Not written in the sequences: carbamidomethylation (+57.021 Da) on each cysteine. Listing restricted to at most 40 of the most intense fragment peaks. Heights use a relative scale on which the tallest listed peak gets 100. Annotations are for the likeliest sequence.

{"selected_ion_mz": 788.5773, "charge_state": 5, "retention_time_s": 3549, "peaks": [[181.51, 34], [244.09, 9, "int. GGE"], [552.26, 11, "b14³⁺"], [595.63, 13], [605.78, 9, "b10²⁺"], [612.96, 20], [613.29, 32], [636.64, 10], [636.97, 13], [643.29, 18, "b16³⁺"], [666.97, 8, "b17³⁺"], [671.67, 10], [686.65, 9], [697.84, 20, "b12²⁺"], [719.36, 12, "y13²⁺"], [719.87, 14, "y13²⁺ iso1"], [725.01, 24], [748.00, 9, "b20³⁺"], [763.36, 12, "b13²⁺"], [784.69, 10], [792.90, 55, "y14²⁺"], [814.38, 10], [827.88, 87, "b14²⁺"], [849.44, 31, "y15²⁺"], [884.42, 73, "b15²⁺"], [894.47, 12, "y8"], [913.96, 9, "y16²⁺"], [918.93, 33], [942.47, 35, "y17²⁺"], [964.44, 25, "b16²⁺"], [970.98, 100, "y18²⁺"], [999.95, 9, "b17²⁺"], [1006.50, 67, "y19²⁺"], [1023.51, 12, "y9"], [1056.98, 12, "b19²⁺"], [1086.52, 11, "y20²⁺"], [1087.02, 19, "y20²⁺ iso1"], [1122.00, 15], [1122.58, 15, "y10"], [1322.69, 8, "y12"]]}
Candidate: STHEDKEFVHIAMELCAGGELFDSIVEAGNFTEKK
Conf.: fairly confident, 90%
Mods: only the fixed ones
Error: -0.0 ppm
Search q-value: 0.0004
Protein: Calcium-dependent protein kinase (CrCDPK1, A8IHF4)
Location: 93-127
Organism: Chlamydomonas reinhardtii
Observed mass: 3937.850 Da
Order taken from the database: S1-H10, I11-A12, S24-I25, A28-K35

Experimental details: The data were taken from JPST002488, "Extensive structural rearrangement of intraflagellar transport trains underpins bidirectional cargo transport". The sample was prepared from Chlamydomonas reinhardtii. Experimental condition: strain: CC-4422 (dhc1b-3, mt+); genotype: dhc1b-3 temperature-sensitive dynein-2 heavy chain mutant; material: cilia; treatment: 34 °C for 10 hours, in situ DSSO cross-linking; medium: Tris-acetate-phosphate (TAP); extract: DSSO cross-linked peptides, size exclusion chromatography fraction; fraction: SEC A4. Proteins were cut into peptides with trypsin. Mass spectrometer used: Orbitrap Eclipse.